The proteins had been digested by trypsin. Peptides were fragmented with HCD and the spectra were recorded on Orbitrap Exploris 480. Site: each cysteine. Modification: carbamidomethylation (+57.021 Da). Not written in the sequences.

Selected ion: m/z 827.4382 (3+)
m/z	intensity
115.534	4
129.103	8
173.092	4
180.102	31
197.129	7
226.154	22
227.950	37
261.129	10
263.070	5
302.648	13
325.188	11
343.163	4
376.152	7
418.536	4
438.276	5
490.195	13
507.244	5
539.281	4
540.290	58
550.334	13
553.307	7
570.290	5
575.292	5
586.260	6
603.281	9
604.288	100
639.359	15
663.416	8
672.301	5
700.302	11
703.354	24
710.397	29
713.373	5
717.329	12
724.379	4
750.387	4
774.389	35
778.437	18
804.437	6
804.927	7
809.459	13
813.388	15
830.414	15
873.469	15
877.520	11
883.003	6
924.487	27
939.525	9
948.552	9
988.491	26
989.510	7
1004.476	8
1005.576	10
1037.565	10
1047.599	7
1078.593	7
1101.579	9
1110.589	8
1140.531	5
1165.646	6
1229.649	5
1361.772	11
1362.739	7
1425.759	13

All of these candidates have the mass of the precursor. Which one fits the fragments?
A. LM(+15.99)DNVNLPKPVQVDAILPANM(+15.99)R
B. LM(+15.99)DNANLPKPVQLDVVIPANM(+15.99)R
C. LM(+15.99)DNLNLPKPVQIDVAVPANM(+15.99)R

Chosen: C (LM(+15.99)DNLNLPKPVQIDVAVPANM(+15.99)R). b and y ions matched: 7 for A, 7 for B and 20 for C.

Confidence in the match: firm
Interpreted peaks:
- b2-CH4SO, 197.129
- PK internal, 226.154
- b2, 261.129
- M(+15.99)D internal, 263.070
- y5²⁺, 302.648
- NLP internal, 325.188
- DNL internal, 343.163
- b3, 376.152
- LNLP internal, 438.276
- b4, 490.195
- y4, 507.244
- b5-CH4SO, 539.281
- y5-CH4SO, 540.290
- PKPVQ internal, 550.334
- a5, 575.292
- b5-NH3, 586.260
- b5, 603.281
- y5, 604.288
- y6-CH4SO, 639.359
- b6-NH3, 700.302
- y6, 703.354
- y7-CH4SO, 710.397
- y13²⁺, 713.373
- b6, 717.329
- y7, 774.389
- b14²⁺, 804.437
- b7-NH3, 813.388
- b7, 830.414
- y8, 873.469
- y17²⁺, 939.525
- y9, 988.491
- b9-H2O, 1037.565
- y20-CH4SO²⁺, 1078.593
- y10, 1101.579
- y20²⁺, 1110.589
- y11, 1229.649
- y13, 1425.759